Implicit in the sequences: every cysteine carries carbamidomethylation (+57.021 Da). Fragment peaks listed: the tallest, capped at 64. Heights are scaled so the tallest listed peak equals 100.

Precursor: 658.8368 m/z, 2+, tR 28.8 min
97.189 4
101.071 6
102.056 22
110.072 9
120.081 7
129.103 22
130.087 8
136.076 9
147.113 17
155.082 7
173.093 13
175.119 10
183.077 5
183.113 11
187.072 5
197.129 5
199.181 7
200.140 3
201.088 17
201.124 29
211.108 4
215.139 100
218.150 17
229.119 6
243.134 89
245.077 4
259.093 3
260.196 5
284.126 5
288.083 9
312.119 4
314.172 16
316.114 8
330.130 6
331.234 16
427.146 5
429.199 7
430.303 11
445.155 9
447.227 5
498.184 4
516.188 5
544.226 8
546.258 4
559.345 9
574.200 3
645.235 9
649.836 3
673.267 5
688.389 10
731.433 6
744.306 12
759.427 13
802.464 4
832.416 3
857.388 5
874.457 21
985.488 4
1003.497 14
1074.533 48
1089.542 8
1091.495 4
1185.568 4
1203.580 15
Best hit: EVNGDASEAALLK
Posterior probability: 90%
Modified residues: none
Elemental formula: C55H93N15O22
Monoisotopic mass: 1315.6620 Da
Precursor error: -2.2 ppm
Matched intensity: 18%
Bonds covered: 6 of 12
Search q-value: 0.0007
Precursor neutral mass: 1315.659 Da
Fragment matches: 102.056 a1+ | 129.103 y1-H2O+ | 130.087 y1-NH3+ | 147.113 y1+ | 201.124 a2+ | 211.108 b2-H2O+ | 229.119 b2+ | 260.196 y2+ | 498.184 b5-NH3+ | 649.836 prec-H2O++ | 673.267 b7+ | 731.433 y7+ | 802.464 y8+

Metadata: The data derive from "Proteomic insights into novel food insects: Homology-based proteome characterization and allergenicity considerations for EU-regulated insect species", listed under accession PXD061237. The sample: material: dried whole insect powder. Protease for the digest: trypsin. Measurements were performed with Q Exactive HF as the instrument.